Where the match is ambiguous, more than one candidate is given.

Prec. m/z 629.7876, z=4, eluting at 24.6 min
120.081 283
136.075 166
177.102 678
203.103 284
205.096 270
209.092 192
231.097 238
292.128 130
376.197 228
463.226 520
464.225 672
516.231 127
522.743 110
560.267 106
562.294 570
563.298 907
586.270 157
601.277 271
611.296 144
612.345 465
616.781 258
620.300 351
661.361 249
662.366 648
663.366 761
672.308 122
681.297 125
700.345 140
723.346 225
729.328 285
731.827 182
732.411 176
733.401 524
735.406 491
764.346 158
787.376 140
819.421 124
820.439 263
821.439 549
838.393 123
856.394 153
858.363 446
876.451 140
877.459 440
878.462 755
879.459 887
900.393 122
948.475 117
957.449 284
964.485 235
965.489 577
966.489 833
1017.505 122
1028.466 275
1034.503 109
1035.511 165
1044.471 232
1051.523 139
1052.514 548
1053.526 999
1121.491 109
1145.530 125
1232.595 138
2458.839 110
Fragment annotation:
601.277 y5
729.328 y6 +Q
858.363 y7 +E
957.449 y8 +V
1044.471 y9 +S
522.743 y9++
1145.530 y10 +T
616.781 y11++ +S
681.297 y12++ +E
731.827 y13++ +T
900.393 y16++ +SSY
764.346 y21+++
292.128 y5-H2O++
672.308 y12-H2O++
209.092 b2-NH3
586.270 b6-H2O
700.345 b7-NH3
787.376 b8-NH3
136.075 imm Y
Top candidate: QPPGSHLSSYTESTSVEQHDSSR
Estimated confidence: confident
Formula: C103H158N32O42
Calculated mass: 2515.1211 Da
Share of listed intensity explained: 18%
Bonds covered: 11 of 22
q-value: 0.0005
Measured neutral mass: 2515.121 Da
Order not fixed by the main ion series: Q1-P2, P3-L7, S8-Y10, H19-R23

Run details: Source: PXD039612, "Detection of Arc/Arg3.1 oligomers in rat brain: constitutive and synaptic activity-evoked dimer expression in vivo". Sample origin: Rattus norvegicus. Digestion protease: trypsin. Fragmentation: HCD; instrument: Orbitrap Exploris 480.